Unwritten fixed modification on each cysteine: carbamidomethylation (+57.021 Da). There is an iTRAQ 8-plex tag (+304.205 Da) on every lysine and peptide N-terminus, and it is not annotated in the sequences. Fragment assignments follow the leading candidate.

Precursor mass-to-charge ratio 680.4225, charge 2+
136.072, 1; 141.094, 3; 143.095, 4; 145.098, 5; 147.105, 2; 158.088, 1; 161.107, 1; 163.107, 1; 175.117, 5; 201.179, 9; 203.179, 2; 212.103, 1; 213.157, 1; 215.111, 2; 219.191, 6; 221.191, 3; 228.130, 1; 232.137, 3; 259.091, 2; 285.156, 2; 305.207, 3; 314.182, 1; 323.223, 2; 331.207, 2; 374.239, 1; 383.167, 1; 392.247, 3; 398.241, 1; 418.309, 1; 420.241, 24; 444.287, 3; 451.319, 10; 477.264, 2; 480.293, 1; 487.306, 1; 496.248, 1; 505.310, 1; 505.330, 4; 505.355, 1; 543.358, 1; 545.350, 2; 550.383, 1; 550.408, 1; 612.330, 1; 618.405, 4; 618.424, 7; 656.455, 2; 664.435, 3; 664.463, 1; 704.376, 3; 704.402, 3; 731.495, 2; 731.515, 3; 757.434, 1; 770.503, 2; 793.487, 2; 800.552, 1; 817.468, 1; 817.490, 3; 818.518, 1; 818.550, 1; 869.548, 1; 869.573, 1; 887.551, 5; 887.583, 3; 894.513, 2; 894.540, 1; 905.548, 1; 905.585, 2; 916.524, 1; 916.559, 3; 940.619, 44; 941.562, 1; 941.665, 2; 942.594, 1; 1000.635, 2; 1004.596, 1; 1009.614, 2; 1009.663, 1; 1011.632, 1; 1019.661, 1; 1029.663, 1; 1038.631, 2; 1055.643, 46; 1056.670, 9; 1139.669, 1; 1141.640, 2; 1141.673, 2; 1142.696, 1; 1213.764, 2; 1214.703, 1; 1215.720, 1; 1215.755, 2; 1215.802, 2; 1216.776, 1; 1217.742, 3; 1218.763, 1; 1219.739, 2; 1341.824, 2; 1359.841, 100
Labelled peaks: 175.12 (y1), 232.14 (y2), 331.21 (y3), 444.29 (y4), 543.36 (y5), 656.46 (y6), 770.50 (y7), 420.24 (b1), 477.26 (b2), 704.38 (b4), 817.47 (b5), 916.52 (b6), 158.09 (y1-NH3), 215.11 (y2-NH3), 314.18 (y3-NH3), 1011.63 (b7-H2O), 392.25 (a1)
First choice: N(deam)GLNLVLVGR - very likely, 90%
Mods: deamidation on N1 | Chemical formula: C53[13C]7H106N17[15N]O17 | Calculated monoisotopic mass: 1358.8189 Da | Precursor error: +8.5 ppm | Share of listed intensity explained: 14% | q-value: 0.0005 | Residues the ladder does not order: none

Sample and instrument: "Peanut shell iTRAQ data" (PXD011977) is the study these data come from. The sample derives from Arachis hypogaea. Digest: trypsin. The spectra were recorded on TripleTOF 5600.